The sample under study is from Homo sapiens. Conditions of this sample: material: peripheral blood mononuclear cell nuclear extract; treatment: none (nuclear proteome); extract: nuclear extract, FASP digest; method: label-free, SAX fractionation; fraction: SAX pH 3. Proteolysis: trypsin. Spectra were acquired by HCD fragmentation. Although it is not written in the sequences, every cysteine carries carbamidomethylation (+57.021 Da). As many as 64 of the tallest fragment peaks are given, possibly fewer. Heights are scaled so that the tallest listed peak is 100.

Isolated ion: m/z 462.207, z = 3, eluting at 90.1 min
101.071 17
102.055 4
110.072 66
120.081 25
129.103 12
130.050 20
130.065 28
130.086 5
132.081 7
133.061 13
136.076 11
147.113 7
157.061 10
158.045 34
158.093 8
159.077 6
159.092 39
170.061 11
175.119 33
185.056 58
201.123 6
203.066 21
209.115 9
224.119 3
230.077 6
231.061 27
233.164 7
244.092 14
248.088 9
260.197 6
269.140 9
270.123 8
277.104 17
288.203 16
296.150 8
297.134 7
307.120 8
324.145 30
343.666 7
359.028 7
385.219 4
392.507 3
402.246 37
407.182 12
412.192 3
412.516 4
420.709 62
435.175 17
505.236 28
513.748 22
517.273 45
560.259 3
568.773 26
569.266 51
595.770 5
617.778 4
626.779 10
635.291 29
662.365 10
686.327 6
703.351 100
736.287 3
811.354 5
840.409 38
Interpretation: N[Deamidated]DQWHWDNIR
Confidence in the match: highly likely
Mods: deamidation on N1; Molecular formula: C61H81N19O19; Explained intensity: 65%; Source protein: Rho-associated protein kinase 2 (ROCK2, O75116); Location: 356-365; Taxon: Homo sapiens; Precursor neutral mass: 1383.599 Da; Stretches of unproven order: none
Labelled peaks:
| m/z | ion |
|---|---|
| 175.119 | y1 |
| 288.203 | y2 |
| 402.246 | y3 |
| 517.273 | y4 |
| 703.351 | y5 |
| 840.409 | y6 |
| 420.709 | y6^2 |
| 513.748 | y7^2 |
| 635.291 | y9^2 |
| 231.061 | b2 |
| 158.093 | y1-NH3 |
| 385.219 | y3-NH3 |
| 686.327 | y5-NH3 |
| 343.666 | y5-NH3^2 |
| 412.192 | y6-NH3^2 |
| 505.236 | y7-NH3^2 |
| 568.773 | y8-H2O^2 |
| 569.266 | y8-NH3^2 |
| 626.779 | y9-NH3^2 |
| 203.066 | a2 |
| 230.077 | int DN |
| 244.092 | int DQ |
| 296.150 | int WH-CO |
| 324.145 | int WH |
| 101.071 | Q immonium |
| 110.072 | H immonium |
| 159.092 | W immonium |